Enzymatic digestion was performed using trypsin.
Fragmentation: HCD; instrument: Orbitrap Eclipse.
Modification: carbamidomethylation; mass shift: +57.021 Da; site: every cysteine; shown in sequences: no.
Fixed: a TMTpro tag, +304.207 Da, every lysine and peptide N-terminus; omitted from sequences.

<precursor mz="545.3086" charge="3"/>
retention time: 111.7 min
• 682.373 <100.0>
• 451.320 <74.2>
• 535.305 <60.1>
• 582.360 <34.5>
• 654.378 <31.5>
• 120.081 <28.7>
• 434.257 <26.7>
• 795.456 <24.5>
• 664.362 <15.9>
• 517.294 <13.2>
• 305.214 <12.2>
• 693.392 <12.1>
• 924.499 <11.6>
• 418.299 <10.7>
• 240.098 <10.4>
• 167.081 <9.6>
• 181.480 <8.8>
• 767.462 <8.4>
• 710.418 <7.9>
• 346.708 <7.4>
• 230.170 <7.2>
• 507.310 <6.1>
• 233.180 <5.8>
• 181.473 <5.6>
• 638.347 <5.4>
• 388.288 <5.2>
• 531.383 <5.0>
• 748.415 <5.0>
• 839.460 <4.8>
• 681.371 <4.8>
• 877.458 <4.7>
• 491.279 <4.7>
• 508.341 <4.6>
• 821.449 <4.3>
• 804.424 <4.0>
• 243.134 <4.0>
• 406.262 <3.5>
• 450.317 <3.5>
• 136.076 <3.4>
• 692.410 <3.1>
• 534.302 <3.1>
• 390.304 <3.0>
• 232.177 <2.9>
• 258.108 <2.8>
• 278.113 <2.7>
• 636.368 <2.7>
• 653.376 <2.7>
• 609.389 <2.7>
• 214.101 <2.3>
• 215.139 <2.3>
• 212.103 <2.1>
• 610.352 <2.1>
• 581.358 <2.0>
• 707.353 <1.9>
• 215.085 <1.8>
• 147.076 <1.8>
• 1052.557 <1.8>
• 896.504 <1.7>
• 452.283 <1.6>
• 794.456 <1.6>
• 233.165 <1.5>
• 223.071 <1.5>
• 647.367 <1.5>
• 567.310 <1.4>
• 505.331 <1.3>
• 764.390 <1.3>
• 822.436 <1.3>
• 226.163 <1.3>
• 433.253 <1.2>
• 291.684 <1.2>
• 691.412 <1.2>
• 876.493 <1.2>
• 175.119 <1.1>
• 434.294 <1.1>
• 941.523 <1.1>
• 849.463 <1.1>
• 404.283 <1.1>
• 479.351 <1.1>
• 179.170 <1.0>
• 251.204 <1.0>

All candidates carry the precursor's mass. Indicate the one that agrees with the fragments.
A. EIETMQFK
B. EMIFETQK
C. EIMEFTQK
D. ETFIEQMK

D
Matches among the b and y ions: 3 for A, 4 for B, 3 for C and 12 for D.

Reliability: confident
Explained peaks: 120.081 immonium F, 215.139 int IE-CO, 226.163 y1++, 240.098 int EQ-H2O, 243.134 int IE, 258.108 int EQ, 291.684 y2++, 305.214 intact tag, 406.262 a1, 434.257 b1, 434.294 y1-NH3, 451.320 y1, 507.310 a2, 517.294 b2-H2O, 535.305 b2, 582.360 y2, 654.378 a3, 664.362 b3-H2O, 682.373 b3, 692.410 y3-H2O, 693.392 y3-NH3, 710.418 y3, 767.462 a4, 795.456 b4, 821.449 y4-H2O, 822.436 y4-NH3, 839.460 y4, 896.504 a5, 924.499 b5, 1052.557 b6